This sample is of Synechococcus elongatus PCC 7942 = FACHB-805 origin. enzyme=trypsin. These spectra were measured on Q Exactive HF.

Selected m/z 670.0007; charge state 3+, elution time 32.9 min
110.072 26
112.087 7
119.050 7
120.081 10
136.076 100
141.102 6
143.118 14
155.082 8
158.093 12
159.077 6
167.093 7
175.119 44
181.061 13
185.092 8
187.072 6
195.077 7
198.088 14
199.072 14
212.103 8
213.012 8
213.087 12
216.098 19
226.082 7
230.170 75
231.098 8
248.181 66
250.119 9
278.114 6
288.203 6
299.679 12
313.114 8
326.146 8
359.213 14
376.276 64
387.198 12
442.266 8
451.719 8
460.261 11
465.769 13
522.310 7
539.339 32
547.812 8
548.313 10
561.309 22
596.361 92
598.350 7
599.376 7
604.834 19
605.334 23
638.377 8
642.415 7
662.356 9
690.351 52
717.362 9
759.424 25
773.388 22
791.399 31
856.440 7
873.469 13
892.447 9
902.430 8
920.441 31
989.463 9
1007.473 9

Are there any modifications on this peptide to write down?
Yes, it bears a TMT 6/10/11-plex tag on the N-terminus and a TMT 6/10/11-plex tag on K13.

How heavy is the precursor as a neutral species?
2006.980 Da, calculated as (m/z − 1.00728) × 3.

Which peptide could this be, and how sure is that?
(tmt)-ETTETESQNYGYK(tmt)
Probability: 99%
Not ruled out: nothing close

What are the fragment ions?
136.076 Y immonium | 198.088 internal SQ-H2O | 213.087 internal TE-H2O | 216.098 internal SQ | 230.170 whole tag | 231.098 internal TE | 250.119 internal NY-CO | 278.114 internal NY | 359.213 b1 | 376.276 y1 | 460.261 b2 | 522.310 y2-NH3 | 539.339 y2 | 561.309 b3 | 596.361 y3 | 662.356 a4 | 690.351 b4 | 759.424 y4 | 773.388 b5-H2O | 791.399 b5 | 856.440 y5-NH3 | 873.469 y5 | 892.447 a6 | 902.430 b6-H2O | 920.441 b6 | 989.463 b7-H2O | 1007.473 b7